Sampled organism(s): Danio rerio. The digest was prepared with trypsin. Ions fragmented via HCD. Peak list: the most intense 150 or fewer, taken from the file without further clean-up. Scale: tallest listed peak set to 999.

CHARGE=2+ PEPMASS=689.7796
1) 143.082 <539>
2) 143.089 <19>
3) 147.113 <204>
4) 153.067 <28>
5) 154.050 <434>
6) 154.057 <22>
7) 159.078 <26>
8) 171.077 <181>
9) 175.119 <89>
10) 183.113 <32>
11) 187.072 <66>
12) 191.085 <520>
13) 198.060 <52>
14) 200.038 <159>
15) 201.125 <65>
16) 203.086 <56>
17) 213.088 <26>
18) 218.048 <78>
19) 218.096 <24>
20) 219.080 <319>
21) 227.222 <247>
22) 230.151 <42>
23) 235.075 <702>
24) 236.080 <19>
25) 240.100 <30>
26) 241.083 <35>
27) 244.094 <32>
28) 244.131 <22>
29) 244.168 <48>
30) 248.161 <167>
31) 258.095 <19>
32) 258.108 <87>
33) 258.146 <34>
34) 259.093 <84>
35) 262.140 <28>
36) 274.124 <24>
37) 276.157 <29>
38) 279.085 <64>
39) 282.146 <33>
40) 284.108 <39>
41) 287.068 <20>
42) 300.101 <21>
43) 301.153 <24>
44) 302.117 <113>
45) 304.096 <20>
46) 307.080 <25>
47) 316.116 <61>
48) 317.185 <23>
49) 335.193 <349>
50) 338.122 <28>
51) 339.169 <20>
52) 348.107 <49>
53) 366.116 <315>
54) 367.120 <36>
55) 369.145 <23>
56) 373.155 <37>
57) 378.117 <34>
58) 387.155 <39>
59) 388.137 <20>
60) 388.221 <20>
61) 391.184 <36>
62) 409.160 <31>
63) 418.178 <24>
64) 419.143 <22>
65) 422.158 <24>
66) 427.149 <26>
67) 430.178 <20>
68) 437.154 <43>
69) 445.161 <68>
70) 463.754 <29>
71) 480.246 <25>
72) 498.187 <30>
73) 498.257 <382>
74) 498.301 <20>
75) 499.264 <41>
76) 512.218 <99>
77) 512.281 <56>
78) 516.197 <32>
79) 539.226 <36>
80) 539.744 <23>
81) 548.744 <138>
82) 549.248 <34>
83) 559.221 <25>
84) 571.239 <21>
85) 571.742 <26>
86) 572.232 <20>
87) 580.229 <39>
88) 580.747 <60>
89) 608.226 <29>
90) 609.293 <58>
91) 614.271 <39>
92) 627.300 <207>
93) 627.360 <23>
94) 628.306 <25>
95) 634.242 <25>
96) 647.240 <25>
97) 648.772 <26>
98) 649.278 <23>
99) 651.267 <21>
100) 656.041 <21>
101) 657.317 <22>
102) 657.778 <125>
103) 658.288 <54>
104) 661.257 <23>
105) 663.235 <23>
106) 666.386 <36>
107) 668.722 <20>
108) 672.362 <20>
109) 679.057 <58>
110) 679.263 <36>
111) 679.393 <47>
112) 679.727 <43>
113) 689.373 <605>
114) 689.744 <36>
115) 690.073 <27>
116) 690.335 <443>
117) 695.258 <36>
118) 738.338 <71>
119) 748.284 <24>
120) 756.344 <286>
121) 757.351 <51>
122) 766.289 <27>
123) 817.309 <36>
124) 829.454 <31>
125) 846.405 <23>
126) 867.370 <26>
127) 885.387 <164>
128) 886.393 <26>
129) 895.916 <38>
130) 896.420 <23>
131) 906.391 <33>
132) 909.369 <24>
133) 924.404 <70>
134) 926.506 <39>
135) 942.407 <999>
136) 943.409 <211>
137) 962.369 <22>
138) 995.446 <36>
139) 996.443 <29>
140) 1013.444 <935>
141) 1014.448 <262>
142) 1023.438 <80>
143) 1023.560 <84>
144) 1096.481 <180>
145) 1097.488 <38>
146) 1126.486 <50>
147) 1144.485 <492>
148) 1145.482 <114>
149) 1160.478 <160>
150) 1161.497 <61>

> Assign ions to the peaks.
147.113 -> y1, 159.078 -> internal-GE-CO, 171.077 -> b2-CH4SO, 187.072 -> internal-GE, 203.086 -> internal-MA, 230.151 -> y2-H2O, 235.075 -> b2, 236.080 -> b2 iso1, 240.100 -> internal-AGE-H2O, 241.083 -> internal-EE-H2O, 248.161 -> y2, 258.108 -> internal-AGE, 259.093 -> internal-EE, 279.085 -> internal-M(ox)M, 302.117 -> b3-CH4SO, 316.116 -> internal-GEE, 317.185 -> y3-H2O, 335.193 -> y3, 338.122 -> a3, 348.107 -> b3-H2O, 366.116 -> b3, 367.120 -> b3 iso1, 373.155 -> b4-CH4SO, 387.155 -> internal-AGEE, 388.137 -> internal-EEE, 409.160 -> a4, 419.143 -> b4-H2O, 422.158 -> internal-EEY, 430.178 -> b5-CH4SO, 437.154 -> b4, 480.246 -> y4-H2O, 498.257 -> y4, 499.264 -> y4 iso1, 559.221 -> b6-CH4SO, 609.293 -> y5-H2O, 627.300 -> y5, 628.306 -> y5 iso1, 657.778 -> prec-CH4SO^2, 738.338 -> y6-H2O, 756.344 -> y6, 757.351 -> y6 iso1, 817.309 -> b8-CH4SO, 867.370 -> y7-H2O, 885.387 -> y7, 886.393 -> y7 iso1, 924.404 -> y8-H2O, 942.407 -> y8, 943.409 -> y8 iso1, 1013.444 -> y9, 1014.448 -> y9 iso1, 1144.485 -> y10, 1145.482 -> y10 iso1

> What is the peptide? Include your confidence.
SM(ox)MAGEEEYSTK (0.90) or SMM(ox)AGEEEYSTK (0.10)
The fragments leave the site open.

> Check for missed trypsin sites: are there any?
None were missed.

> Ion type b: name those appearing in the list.
b2, b3 and b4.